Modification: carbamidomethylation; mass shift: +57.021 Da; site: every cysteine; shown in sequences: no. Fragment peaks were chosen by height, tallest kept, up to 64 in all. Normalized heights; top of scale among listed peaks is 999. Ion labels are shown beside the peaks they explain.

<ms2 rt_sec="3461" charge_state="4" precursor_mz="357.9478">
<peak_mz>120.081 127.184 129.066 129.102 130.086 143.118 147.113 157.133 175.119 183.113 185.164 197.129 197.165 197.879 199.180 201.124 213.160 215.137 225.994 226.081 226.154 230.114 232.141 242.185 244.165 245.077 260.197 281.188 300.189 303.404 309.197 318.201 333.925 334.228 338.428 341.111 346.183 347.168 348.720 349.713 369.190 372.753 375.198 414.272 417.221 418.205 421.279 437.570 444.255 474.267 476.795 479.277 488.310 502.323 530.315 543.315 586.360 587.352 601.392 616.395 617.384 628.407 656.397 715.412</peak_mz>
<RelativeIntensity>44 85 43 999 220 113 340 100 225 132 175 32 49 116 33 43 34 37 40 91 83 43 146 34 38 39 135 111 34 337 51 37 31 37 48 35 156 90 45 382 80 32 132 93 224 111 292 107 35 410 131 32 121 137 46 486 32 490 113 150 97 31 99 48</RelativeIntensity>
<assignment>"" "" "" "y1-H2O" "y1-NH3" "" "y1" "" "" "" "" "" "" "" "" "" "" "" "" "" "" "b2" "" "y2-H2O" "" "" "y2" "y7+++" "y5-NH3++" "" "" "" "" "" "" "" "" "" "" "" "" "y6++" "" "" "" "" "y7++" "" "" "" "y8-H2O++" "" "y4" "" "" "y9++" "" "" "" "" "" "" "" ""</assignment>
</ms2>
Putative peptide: TQNDEPKKEVIK - confident
Theoretical neutral mass: 1427.7620 Da; Precursor mass error: +0.1 ppm; Share of listed intensity explained: 35%; Bonds covered: 7 of 11; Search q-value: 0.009; Neutral mass: 1427.762 Da

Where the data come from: The peptides result from digestion with trypsin. Note that fragmentation was by HCD.